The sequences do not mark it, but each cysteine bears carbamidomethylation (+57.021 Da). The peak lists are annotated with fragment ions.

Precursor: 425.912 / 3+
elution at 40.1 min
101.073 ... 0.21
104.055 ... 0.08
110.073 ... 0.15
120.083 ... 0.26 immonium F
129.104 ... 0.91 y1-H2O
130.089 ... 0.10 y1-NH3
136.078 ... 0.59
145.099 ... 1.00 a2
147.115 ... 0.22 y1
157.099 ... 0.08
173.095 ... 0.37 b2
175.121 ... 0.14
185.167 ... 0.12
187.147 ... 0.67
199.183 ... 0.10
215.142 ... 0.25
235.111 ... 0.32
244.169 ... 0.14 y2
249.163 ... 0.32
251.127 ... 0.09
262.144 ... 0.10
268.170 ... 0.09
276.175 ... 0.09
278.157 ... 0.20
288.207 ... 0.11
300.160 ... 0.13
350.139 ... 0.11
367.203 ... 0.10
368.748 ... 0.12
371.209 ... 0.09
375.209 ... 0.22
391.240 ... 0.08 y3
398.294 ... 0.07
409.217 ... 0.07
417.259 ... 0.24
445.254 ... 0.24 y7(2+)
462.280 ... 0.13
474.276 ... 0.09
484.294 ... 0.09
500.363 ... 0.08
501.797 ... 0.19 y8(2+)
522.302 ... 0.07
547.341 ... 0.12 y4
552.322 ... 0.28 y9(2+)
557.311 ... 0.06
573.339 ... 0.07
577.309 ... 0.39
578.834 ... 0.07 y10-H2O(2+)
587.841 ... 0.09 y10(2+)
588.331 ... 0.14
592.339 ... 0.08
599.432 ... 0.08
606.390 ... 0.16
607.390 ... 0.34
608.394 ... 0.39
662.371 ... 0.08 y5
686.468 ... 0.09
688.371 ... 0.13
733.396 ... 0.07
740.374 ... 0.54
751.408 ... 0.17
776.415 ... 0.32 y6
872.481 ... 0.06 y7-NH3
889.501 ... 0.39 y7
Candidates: {"TATLLNDRFPK": 0.99}
Molecular formula: C57H94N16O17 | Explained intensity: 38% | Backbone bonds with an ion: 10 of 10 | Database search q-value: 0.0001 | Protein match: D-alanine--D-alanyl carrier protein ligase (dltA, A0AAW8RBK6) | Order taken from the database: none

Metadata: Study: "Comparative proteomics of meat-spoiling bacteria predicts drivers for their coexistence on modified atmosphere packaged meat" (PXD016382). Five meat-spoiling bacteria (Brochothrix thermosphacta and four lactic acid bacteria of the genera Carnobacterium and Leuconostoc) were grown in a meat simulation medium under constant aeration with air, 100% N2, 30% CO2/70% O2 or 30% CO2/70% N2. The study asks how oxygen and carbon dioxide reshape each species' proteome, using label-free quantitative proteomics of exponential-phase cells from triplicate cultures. Recorded for this sample: material: bacterial cells; medium: meat simulation medium; time: exponential growth phase. Enzymatic digestion was performed using trypsin. Instrument and fragmentation method: Q Exactive HF-X, HCD.